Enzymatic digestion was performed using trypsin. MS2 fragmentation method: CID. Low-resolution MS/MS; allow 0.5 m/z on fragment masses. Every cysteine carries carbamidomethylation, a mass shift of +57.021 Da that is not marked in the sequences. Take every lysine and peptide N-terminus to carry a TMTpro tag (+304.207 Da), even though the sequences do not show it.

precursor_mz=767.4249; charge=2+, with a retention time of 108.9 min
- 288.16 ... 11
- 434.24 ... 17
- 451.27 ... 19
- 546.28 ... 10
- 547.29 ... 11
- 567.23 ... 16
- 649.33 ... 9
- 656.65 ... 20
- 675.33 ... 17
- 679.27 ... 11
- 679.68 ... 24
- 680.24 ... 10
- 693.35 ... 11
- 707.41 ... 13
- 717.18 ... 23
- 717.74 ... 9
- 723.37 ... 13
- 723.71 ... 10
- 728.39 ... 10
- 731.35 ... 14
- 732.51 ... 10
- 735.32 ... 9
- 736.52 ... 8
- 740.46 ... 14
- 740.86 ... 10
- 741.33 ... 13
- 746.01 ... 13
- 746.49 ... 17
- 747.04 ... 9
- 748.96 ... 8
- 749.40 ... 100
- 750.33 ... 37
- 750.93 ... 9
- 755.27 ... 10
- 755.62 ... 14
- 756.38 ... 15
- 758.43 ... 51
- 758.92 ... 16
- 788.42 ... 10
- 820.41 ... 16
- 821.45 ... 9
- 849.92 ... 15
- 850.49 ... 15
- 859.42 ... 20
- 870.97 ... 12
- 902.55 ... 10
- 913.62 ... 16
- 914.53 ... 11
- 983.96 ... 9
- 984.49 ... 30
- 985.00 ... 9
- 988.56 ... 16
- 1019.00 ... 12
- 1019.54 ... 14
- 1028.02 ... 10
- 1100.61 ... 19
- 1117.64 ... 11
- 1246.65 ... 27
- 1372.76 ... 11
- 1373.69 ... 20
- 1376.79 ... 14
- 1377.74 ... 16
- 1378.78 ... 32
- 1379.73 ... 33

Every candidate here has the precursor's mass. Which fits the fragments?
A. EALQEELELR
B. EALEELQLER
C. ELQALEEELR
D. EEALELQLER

Candidate C. Totals of matched b and y ions: 7 for A, 4 for B, 12 for C and 4 for D.

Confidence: firm, 99%
Peak assignments: [(288.16, "y2"), (434.24, "b1"), (546.28, "y4"), (547.29, "b2"), (675.33, "y5 or b3"), (728.39, "b4-H2O"), (746.49, "b4"), (758.43, "prec-H2O++"), (788.42, "y6"), (859.42, "y7"), (988.56, "b6"), (1100.61, "y9"), (1117.64, "b7"), (1246.65, "b8")]